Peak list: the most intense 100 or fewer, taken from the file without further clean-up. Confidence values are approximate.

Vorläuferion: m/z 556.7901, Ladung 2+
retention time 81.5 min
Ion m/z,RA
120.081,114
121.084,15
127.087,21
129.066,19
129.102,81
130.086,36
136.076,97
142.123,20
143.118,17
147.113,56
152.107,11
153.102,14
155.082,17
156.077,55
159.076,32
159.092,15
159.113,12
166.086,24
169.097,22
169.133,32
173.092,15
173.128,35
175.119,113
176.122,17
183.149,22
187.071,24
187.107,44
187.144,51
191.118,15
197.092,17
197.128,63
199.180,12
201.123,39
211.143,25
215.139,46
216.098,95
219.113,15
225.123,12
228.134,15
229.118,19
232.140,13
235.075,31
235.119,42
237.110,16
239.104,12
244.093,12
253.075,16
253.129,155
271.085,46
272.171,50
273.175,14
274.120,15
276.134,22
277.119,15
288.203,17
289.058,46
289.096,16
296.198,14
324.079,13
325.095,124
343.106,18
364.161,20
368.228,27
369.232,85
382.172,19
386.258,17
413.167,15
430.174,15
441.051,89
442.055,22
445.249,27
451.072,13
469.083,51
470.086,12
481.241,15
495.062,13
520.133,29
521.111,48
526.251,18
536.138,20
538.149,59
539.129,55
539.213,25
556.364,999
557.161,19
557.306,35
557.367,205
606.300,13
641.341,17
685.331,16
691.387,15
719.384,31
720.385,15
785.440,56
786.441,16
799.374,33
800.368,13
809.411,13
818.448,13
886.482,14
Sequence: LTVNGFVEPH
Estimated probability: 0.99
PTMs: none
Mass error: -0.5 ppm
Share of listed intensity explained: 15%
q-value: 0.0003
From protein: Importin-11 (IPO11, Q9UI26)
Position in protein: 221-230
Observed mass: 1111.566 Da
Stretches of unproven order: L1-T2, G5-F6
Peak identities: 120.081 = imm. F, 121.084 = imm. F M+1, 156.077 = y(1), 187.144 = a(2), 197.128 = b(2)-H2O, 215.139 = b(2), 235.119 = y(2)-H2O, 253.129 = y(2), 296.198 = b(3)-H2O, 364.161 = y(3)-H2O, 382.172 = y(3), 481.241 = y(4), 685.331 = y(6), 799.374 = y(7)

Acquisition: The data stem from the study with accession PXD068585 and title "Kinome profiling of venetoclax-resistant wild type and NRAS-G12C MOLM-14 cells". The sample derives from Homo sapiens. Sample conditions: strain: MOLM-14; material: cells; genotype: NRAS G12C; extract: multiplexed kinase inhibitor bead enrichment. Proteolysis was carried out with trypsin. Precursors were fragmented using HCD; instrument: Q Exactive HF.